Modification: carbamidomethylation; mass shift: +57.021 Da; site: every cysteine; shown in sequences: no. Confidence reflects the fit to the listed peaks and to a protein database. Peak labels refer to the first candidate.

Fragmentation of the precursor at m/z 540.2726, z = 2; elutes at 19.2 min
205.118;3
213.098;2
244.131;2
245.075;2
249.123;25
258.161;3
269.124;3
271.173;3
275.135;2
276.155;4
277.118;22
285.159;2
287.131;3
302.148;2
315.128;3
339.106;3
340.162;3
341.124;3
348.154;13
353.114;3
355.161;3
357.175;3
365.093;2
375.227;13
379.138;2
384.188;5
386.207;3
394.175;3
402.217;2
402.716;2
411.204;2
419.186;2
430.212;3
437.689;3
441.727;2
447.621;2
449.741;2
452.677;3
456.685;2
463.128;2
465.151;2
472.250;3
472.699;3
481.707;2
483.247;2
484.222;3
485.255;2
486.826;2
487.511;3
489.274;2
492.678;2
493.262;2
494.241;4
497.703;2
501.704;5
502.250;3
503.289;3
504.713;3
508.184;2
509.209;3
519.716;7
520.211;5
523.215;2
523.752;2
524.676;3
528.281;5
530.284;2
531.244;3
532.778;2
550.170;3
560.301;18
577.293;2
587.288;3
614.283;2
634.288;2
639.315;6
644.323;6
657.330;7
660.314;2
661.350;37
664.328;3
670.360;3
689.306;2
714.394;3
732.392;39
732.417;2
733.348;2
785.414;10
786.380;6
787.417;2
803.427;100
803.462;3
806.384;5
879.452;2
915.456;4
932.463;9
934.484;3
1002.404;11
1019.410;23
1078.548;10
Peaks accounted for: y2 +EK 276.155, y3 +V 375.227, y4 +Q 503.289, y5 +G 560.301, y6 +T 661.350, y7 +A 732.392, y8 +A 803.427, y8++ 402.217, y9 +Q[Deamidated] 932.463, b2 +FQ[Deamidated] 277.118, b3 +A 348.154, b4 +A 419.186, y6-NH3 644.323, y8-H2O 785.414, y9-NH3 915.456, b8-H2O 786.380, a2 249.123, AAT internal 244.131, QVE internal 357.175
Proposed sequence: FQ[Deamidated]AATGQVEK 0.99
Elemental formula: C47H74N12O17 | Intensity explained: 55% | Bonds covered: 8 of 9 | Protein: Large ribosomal subunit protein uL29 (rpmC, B8H4E2) | Protein positions: 30-39 | Precursor neutral mass: 1078.531 Da

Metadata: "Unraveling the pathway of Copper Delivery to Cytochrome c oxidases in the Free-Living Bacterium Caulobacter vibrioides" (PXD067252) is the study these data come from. Source organism: Caulobacter vibrioides NA1000. Sample conditions: strain: NA1000; material: whole cells. The sample was digested using trypsin. Acquisition was done on timsTOF Pro.